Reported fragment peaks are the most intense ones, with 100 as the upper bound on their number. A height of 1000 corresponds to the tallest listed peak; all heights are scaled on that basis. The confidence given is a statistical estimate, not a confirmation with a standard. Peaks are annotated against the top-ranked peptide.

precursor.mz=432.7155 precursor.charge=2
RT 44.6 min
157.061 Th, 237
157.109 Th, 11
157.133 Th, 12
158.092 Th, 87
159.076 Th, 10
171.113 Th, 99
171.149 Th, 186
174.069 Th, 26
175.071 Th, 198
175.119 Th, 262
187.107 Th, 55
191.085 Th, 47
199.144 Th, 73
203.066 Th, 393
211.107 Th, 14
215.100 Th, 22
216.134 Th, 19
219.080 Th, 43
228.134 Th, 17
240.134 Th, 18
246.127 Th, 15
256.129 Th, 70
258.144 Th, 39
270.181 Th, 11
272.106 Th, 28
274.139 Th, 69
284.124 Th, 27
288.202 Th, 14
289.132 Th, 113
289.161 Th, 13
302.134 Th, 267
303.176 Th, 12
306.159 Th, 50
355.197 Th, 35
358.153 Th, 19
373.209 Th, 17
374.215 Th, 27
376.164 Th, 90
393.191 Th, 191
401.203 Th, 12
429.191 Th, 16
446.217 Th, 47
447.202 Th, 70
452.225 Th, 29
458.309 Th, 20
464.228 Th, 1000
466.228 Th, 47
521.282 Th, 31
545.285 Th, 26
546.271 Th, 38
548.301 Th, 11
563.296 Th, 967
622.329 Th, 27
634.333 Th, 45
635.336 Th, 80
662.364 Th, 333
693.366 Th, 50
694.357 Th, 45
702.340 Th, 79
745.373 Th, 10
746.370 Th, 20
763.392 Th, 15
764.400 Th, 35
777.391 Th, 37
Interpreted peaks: 175.119 [y1], 306.159 [y2], 393.191 [y3], 464.228 [y4], 563.296 [y5], 662.364 [y6], 777.391 [y7], 203.066 [b2], 302.134 [b3], 401.203 [b4], 157.109 [y1-H2O], 158.092 [y1-NH3], 289.132 [y2-NH3], 376.164 [y3-NH3], 446.217 [y4-H2O], 447.202 [y4-NH3], 545.285 [y5-H2O], 546.271 [y5-NH3], 284.124 [b3-H2O], 175.071 [a2], 274.139 [a3], 373.209 [a4], 159.076 [int AS], 171.113 [int VA], 171.149 [int VV-CO], 187.107 [int DV-CO], 191.085 [int SM-CO], 199.144 [int VV], 215.100 [int DV], 219.080 [int SM], 240.134 [int VAS-H2O], 258.144 [int VAS], 270.181 [int VVA]
Interpretation: SDVVASMR (near certain)
Modifications: none | Formula: C34H61N11O13S | Theoretical neutral mass: 863.4171 Da | Bonds covered: 7 of 7 | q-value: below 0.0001 | Protein match: Aspartate--tRNA(Asp/Asn) ligase (aspS, Q5LUX6) | Precursor neutral mass: 863.416 Da | Stretches of unproven order: none

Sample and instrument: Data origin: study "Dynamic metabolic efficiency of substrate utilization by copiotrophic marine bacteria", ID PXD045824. Organisms in this study: Alteromonas macleodii and Ruegeria pomeroyi DSS-3. Protein extracts, tryptic digest; trap and C18 Reprosil-Gold nanoLC column, 190 min formic acid/acetonitrile gradient; Orbitrap Fusion, orbitrap MS1 at 240000 resolution, data-dependent ion-trap MS/MS, label-free. Sample details: strain: DSS-3; material: cells; medium: acetate. The protease here was trypsin. The instrument used was Orbitrap Fusion.